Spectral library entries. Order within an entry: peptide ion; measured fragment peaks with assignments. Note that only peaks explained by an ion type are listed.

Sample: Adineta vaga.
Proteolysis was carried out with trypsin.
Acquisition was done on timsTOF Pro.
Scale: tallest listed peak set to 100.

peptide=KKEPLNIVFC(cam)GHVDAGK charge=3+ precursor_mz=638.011
275.170	20 <y3>
386.243	32 <b3>
438.272	19 <internal PLNI>
489.264	39 <y5>
495.727	21 <y9^2>
595.314	20 <y16^3>
626.328	27 <y6>
632.339	37 <parent-NH3^3>
658.829	27 <y12^2>
683.348	56 <y7>
693.397	23 <b6-NH3>
710.420	69 <b6>
763.890	32 <y14^2>
819.424	23 <b14^2>
819.926	26 <b14^2 13C>
820.422	29 <b14^2 13C2>
823.501	50 <b7>
828.420	19 <y15^2>
843.377	96 <y8>
883.958	22 <y16-NH3^2>
892.460	19 <y16^2>
990.446	100 <y9>
1089.513	31 <y10>
How sure: 99%

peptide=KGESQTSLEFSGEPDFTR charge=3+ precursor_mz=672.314
249.123	5 <internal FT>
318.161	8 <y5^2>
423.233	10 <y3>
472.226	3 <b9-NH3^2>
480.740	3 <b9^2>
554.275	4 <b10^2>
584.257	4 <y10-NH3^2>
597.785	6 <b11^2>
617.295	3 <y5-H2O>
631.303	6 <b6>
635.316	100 <y5>
666.310	6 <parent-H2O^3>
682.308	4 <b13-NH3^2>
690.814	4 <b13^2>
700.326	7 <b7-H2O>
718.337	15 <b7>
764.360	15 <y6>
821.379	38 <y7>
831.417	16 <b8>
908.410	33 <y8>
960.464	49 <b9>
1055.478	15 <y9>
1107.528	12 <b10>
1251.577	3 <b12>
How sure: 99%